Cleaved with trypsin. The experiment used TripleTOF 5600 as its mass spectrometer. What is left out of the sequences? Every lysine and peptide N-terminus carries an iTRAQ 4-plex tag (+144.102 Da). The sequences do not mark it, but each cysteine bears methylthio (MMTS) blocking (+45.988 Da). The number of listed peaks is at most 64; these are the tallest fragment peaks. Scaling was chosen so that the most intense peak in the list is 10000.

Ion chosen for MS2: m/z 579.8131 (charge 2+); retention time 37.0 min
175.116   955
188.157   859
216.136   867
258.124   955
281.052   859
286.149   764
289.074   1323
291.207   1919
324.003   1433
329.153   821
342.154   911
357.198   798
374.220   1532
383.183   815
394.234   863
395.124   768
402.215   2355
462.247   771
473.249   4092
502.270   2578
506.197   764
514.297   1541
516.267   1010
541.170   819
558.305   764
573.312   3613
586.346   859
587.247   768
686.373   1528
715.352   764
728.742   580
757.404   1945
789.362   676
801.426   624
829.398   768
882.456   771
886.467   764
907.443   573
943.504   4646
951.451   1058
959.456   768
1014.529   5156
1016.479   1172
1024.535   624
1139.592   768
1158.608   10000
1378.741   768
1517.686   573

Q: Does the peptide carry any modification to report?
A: No.

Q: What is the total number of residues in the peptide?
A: Residues: 12.

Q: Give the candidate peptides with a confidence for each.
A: AGEAIAGAAAGR
ID confidence: confident

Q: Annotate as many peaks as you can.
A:
175.116: y1
286.149: y3-NH3
374.220: y4
402.215: b3
473.249: b4
502.270: y6
573.312: y7
886.467: y10
943.504: y11